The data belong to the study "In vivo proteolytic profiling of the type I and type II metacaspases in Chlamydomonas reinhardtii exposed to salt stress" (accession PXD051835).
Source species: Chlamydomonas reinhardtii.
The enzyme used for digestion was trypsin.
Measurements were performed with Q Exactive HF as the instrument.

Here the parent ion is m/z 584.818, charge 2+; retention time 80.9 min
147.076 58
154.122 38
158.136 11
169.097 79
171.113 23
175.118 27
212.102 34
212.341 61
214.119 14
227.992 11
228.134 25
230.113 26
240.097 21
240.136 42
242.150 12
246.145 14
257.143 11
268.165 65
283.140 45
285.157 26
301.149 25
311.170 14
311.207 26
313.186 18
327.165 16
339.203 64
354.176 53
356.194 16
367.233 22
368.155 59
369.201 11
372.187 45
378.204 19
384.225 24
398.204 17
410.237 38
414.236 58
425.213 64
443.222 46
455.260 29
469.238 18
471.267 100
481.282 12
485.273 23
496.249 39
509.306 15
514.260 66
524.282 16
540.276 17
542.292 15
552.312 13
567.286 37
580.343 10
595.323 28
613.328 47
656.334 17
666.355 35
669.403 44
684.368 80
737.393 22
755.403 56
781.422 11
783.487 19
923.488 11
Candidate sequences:
- AASAAAAAVAPAVAG [99%]
Modified residues: none; Molecular formula: C50H85N15O17; Calculated monoisotopic mass: 1167.6248 Da; Organism: Chlamydomonas reinhardtii
Peak assignments:
147.076,y2
169.097,AP internal
171.113,AV internal
212.102,b3-H2O
214.119,AAA internal
228.134,y3-H2O
230.113,b3
240.136,APA internal
242.150,AAV internal
246.145,y3
268.165,VAP internal
283.140,b4-H2O
285.157,AAAA internal
301.149,b4
313.186,AAAV internal
339.203,AVAP internal
354.176,b5-H2O
372.187,b5
414.236,y5
425.213,b6-H2O
443.222,b6
485.273,y6
496.249,b7-H2O
514.260,b7
567.286,b8-H2O
666.355,b9-H2O
684.368,b9
737.393,b10-H2O
755.403,b10
923.488,b12